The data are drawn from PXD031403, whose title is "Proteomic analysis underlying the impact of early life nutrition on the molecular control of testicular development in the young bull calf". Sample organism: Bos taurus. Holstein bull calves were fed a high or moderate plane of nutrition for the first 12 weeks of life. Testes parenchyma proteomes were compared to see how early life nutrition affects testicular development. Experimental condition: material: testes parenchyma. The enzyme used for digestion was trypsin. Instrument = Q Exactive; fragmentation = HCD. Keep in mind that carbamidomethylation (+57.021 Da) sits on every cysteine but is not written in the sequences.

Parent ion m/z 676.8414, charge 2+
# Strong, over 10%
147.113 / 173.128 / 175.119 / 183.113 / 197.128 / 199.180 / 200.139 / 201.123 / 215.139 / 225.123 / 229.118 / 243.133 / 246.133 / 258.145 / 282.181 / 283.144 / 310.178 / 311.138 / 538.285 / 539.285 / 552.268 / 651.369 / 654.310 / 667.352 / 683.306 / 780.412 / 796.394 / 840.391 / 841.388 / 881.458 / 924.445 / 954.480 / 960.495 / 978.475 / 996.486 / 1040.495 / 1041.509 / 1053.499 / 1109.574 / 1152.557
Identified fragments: 147.113: y1+ | 552.268: y4+ | 683.306: y5+ | 796.394: y6+ | 924.445: y7+ | 1053.499: y8+ | 1152.557: y9+ | 201.123: b2+ | 258.145: y2-H2O+ | 183.113: b2-H2O+ | 282.181: b3-H2O+ | 539.285: b5-H2O+ | 173.128: a2+
Assignment: VTVEQLMFEEK
Match confidence: near certain
PTMs: none
Matched intensity: 28%
Bond coverage: 7 of 10
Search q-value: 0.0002
Measured neutral mass: 1351.668 Da
Order not fixed by the main ion series: V1-T2, F8-E10